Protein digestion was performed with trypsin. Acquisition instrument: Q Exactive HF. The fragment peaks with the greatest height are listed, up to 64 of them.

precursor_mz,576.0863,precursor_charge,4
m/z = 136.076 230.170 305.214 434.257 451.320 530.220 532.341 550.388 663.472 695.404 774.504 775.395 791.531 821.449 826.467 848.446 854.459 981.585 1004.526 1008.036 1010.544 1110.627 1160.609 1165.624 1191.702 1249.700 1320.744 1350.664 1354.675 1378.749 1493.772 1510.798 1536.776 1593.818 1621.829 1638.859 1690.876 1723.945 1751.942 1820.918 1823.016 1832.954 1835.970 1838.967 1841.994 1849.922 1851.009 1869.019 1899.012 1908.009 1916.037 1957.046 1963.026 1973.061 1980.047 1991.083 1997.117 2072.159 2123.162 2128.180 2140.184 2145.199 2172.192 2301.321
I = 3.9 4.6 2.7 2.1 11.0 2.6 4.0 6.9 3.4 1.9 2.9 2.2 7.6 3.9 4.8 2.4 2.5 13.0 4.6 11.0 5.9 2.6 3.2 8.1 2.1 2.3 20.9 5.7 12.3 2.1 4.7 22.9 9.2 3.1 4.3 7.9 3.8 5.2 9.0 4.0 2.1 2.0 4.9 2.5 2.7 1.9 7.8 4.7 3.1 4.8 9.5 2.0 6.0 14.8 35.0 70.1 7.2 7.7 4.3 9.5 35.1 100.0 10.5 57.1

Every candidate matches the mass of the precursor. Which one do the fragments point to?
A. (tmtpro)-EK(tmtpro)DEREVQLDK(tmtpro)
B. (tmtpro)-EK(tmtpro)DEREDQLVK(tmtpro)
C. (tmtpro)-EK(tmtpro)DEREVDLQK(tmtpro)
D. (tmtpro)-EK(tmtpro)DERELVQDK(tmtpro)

B

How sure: firm, 99%
Fragment annotation:
ion	m/z
y1	451.320
y2	550.388
y3	663.472
y4	791.531
y7	1191.702
y8	1320.744
b1	434.257
b3	981.585
b4	1110.627
b7	1510.798
b8	1638.859
b9	1751.942
b10	1851.009
y4-NH3	774.504
b5-NH3	1249.700
b6-NH3	1378.749
b7-NH3	1493.772
b8-NH3	1621.829
a9	1723.945
a10	1823.016
prec	2301.321
int(DERE)	530.220
whole tag	305.214